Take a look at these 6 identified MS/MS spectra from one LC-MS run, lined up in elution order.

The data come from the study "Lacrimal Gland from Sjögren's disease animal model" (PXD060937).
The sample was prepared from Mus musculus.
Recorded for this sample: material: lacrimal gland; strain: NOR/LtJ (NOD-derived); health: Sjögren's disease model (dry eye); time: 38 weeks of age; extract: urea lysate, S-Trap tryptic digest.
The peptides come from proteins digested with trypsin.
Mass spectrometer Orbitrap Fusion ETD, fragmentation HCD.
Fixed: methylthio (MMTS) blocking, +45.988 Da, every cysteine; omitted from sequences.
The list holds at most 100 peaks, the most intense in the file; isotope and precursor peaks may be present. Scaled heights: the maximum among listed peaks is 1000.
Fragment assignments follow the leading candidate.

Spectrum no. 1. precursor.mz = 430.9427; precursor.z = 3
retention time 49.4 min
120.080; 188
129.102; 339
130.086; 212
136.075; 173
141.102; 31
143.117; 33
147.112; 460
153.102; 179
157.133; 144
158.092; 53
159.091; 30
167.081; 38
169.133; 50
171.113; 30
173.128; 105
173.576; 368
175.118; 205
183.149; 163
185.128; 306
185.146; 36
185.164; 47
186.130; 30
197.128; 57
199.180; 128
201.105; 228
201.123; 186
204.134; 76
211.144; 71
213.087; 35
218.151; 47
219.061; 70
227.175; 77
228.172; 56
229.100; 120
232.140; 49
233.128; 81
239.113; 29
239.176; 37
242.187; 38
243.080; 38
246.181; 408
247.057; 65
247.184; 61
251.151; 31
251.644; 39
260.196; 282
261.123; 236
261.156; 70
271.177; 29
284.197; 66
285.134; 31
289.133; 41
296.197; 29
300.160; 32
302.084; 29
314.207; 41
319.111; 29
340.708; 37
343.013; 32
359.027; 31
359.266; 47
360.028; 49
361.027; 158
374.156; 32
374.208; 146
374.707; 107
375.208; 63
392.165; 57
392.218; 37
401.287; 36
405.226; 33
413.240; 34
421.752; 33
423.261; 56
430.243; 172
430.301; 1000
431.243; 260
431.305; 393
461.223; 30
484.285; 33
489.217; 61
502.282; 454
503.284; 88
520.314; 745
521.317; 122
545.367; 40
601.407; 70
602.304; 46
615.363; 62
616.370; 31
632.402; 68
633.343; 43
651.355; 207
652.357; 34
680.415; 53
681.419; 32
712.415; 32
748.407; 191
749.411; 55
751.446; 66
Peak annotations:
- y1-H2O, 129.102
- y1-NH3, 130.086
- y1, 147.112
- a2, 173.128
- b2, 201.123
- y2-H2O, 228.172
- y2, 246.181
- y2 iso1, 247.184
- b3-H2O, 296.197
- b3, 314.207
- y6++, 340.708
- y4, 484.285
- y6, 680.415
- y6 iso1, 681.419
- y7, 751.446
Rank 1: LSILIAPVHTVK (0.99)
Mods: none
Formula: C61H107N15O15
Bonds covered: 7 of 11
Protein match: Lipase (Gm8978, A0A494BBH0)
Organism: Mus musculus
Measured neutral mass: 1289.806 Da
Probable second peptide in the scan: CPIPVMR [z=2] - y1 175.118, b2 247.057, y3 405.226, y4 502.282, y5 615.363, y6 712.415

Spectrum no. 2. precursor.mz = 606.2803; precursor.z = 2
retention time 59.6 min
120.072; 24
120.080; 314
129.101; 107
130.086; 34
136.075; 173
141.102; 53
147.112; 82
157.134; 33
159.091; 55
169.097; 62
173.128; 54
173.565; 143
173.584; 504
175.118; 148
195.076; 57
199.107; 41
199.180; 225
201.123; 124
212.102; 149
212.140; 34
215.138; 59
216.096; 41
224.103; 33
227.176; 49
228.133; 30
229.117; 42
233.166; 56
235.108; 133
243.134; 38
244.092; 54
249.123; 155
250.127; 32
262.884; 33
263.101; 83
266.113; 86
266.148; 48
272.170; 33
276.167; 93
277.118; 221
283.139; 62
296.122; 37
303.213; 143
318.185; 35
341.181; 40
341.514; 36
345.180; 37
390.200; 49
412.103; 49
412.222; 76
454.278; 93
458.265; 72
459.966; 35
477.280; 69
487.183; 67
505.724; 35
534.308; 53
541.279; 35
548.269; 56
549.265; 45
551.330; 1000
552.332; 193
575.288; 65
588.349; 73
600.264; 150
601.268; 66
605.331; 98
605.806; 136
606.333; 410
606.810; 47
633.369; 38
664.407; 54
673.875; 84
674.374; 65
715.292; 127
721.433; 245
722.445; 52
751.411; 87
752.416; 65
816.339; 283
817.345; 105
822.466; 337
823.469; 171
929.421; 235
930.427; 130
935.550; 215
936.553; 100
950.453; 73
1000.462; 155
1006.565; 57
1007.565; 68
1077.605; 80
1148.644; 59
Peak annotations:
- Imm-Y, 136.075
- y1, 175.118
- b2-NH3, 195.076
- b2, 212.102
- b3-NH3, 266.113
- b3, 283.139
- y3, 487.183
- y9++, 549.265
- y4, 600.264
- y4 iso1, 601.268
- y5, 715.292
- y6, 816.339
- y6 iso1, 817.345
- y7, 929.421
- y7 iso1, 930.427
- y8, 1000.462
Rank 1: NPALTDIYCR (0.99)
Mods: only the fixed ones
Formula: C51H82N14O16S2
Bonds covered: 8 of 9
Protein match: Protein PML (Pml, Q60953)
Organism: Mus musculus
Measured neutral mass: 1210.546 Da

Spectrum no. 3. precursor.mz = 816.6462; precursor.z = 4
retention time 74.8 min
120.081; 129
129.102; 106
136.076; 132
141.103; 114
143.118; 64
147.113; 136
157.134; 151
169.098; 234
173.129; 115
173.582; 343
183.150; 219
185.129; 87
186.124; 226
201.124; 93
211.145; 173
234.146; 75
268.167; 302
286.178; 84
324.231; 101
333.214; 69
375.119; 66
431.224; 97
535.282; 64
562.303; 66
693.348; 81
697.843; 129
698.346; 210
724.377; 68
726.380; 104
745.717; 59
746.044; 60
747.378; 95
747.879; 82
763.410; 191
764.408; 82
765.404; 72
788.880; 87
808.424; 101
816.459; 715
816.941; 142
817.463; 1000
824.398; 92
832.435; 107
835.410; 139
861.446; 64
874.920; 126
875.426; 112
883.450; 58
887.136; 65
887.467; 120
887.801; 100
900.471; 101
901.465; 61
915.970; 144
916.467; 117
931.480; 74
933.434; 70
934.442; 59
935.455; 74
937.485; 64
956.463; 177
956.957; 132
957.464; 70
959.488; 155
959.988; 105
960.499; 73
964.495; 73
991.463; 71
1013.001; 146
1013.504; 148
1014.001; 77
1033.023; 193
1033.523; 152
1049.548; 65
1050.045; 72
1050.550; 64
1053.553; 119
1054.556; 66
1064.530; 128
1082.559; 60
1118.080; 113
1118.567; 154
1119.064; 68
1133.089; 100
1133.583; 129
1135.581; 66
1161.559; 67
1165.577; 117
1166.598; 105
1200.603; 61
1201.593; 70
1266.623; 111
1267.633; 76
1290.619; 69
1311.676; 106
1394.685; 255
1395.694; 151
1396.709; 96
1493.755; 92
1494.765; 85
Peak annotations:
- y1-H2O, 129.102
- Imm-Y, 136.076
- y1, 147.113
- y2, 234.146
- y3, 333.214
- b4, 375.119
- y4-NH3, 431.224
- y5, 535.282
- y13++, 697.843
- y6, 698.346
- y14++, 747.378
- y14++ iso1, 747.879
- y16++, 832.435
- y7, 835.410
- y25+++, 887.136
- y25+++ iso1, 887.467
- y25+++ iso2, 887.801
- b18++, 935.455
- y19-NH3++, 959.488
- y19-NH3++ iso1, 959.988
- y20++, 1049.548
- y20++ iso1, 1050.045
- y20++ iso2, 1050.550
- y9, 1064.530
- y10, 1165.577
- y11, 1266.623
- y11 iso1, 1267.633
- y13, 1394.685
- y13 iso1, 1395.694
- y13 iso2, 1396.709
- y14, 1493.755
- y14 iso1, 1494.765
Rank 1: GCPAVMPIDHVYGTLGIVGATTTQHYSDVSK (0.90)
Mods: only the fixed ones
Formula: C142H223N37O45S3
Bonds covered: 15 of 30
Protein match: Periostin (Postn, Q62009)
Organism: Mus musculus
Measured neutral mass: 3262.556 Da

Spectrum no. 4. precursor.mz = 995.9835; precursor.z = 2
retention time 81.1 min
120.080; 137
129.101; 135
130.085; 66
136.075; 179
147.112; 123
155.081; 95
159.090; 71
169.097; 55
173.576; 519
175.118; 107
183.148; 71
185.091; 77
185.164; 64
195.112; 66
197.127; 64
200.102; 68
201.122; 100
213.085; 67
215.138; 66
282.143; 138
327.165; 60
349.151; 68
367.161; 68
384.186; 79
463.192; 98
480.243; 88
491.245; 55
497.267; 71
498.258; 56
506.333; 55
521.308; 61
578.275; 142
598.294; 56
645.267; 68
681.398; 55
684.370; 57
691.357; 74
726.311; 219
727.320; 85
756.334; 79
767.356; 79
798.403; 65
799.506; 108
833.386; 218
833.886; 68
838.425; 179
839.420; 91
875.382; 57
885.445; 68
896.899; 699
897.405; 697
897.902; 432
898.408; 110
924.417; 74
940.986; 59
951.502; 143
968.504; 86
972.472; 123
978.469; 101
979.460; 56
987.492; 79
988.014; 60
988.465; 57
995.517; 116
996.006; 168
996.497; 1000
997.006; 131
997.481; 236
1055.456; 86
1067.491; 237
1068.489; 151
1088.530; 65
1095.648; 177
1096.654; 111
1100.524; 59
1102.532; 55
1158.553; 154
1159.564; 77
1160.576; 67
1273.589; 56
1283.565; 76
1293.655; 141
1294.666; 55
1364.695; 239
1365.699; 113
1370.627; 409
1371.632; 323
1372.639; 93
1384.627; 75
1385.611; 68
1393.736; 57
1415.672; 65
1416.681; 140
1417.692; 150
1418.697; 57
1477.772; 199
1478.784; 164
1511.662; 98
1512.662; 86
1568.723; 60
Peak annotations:
- Imm-F, 120.080
- y1-H2O, 129.101
- y1-NH3, 130.085
- Imm-Y, 136.075
- y1, 147.112
- Imm-W, 159.090
- b2, 201.122
- y4, 521.308
- y5, 684.370
- y12++, 767.356
- y6, 798.403
- b8, 833.386
- y7, 885.445
- y8, 972.472
- y9, 1158.553
- y9 iso1, 1159.564
- y9 iso2, 1160.576
- y10, 1273.589
- y11, 1370.627
- y11 iso1, 1371.632
- y11 iso2, 1372.639
Rank 1: LSLGSYPDWSSNYFQVK (0.99)
Mods: none
Formula: C93H131N21O28
Bonds covered: 11 of 16
Protein match: FAD synthase (Flad1, Q8R123)
Organism: Mus musculus
Measured neutral mass: 1989.952 Da
Probable second peptide in the scan: QATTIIADNIIFLSDQTK [z=2] - b2 200.102, y4 491.245, y5 578.275, y6 691.357, y7 838.425, y11 1293.655, y12 1364.695

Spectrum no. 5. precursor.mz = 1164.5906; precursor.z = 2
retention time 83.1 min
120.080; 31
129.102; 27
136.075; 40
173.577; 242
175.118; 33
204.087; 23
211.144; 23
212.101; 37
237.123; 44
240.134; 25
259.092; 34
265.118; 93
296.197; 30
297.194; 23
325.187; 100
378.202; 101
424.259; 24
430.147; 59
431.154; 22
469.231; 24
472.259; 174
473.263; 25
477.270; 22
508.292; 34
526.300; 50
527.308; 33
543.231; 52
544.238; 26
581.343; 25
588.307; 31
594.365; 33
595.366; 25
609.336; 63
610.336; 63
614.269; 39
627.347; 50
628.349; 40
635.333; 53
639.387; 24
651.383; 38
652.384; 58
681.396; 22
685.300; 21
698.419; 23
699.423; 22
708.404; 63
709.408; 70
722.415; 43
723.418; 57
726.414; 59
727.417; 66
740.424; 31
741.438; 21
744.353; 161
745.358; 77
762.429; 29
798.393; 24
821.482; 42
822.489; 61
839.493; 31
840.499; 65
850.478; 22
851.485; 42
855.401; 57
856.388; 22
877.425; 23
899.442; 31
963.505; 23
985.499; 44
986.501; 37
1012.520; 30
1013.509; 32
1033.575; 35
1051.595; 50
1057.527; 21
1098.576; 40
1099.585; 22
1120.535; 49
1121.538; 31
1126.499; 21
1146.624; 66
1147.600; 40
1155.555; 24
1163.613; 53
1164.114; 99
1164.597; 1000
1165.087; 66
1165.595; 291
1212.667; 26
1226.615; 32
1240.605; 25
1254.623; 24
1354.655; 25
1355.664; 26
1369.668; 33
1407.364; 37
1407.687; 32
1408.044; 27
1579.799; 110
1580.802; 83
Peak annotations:
- y1-H2O, 129.102
- Imm-Y, 136.075
- a2, 237.123
- b2, 265.118
- b3, 378.202
- y4, 472.259
- y4 iso1, 473.263
- b4, 477.270
- y5, 635.333
- y6, 798.393
- y7, 899.442
- y8, 1012.520
- precursor++, 1164.597
- y10, 1240.605
- y11, 1369.668
- y13, 1579.799
- y13 iso1, 1580.802
Rank 1: TYLVSGQPLEEVITYYPPMK (0.99)
Mods: none
Formula: C109H166N22O32S
Bonds covered: 11 of 19
Protein match: Prostaglandin E synthase 2 (Ptges2, Q8BWM0)
Organism: Mus musculus
Measured neutral mass: 2327.167 Da

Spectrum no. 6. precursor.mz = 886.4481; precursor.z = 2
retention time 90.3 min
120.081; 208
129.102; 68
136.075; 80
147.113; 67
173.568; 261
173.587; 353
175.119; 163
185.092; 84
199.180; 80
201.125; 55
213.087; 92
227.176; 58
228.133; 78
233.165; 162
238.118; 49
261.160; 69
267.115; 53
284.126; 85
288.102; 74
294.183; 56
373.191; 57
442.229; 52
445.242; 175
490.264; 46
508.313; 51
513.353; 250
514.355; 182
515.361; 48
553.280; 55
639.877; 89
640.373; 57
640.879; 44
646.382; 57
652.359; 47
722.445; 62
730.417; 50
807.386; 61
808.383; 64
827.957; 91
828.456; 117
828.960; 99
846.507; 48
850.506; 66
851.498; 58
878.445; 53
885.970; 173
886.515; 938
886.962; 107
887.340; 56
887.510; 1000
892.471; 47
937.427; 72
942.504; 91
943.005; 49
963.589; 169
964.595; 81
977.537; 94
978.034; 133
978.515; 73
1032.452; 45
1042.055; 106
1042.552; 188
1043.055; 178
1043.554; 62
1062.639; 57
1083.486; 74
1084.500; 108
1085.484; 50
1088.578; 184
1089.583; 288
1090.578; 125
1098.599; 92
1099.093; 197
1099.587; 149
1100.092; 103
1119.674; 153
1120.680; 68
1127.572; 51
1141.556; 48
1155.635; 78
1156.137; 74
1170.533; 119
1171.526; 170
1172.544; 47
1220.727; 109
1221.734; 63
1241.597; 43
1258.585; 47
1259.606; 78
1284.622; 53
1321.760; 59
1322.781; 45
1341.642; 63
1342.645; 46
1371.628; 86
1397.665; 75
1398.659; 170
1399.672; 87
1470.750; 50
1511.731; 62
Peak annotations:
- Imm-F, 120.081
- y1-H2O, 129.102
- y1, 147.113
- b2-H2O, 213.087
- b3-H2O, 284.126
- y2, 294.183
- y4, 508.313
- y6, 722.445
- y7, 850.506
- y8, 963.589
- y8 iso1, 964.595
- b10-H2O, 1032.452
- y10, 1119.674
- y10 iso1, 1120.680
- y11, 1220.727
- y11 iso1, 1221.734
- y12, 1321.760
- y13, 1470.750
Rank 1: ETACTTGVLQTLTLFK (0.99)
Mods: only the fixed ones
Formula: C77H130N18O25S2
Bonds covered: 10 of 15
Measured neutral mass: 1770.882 Da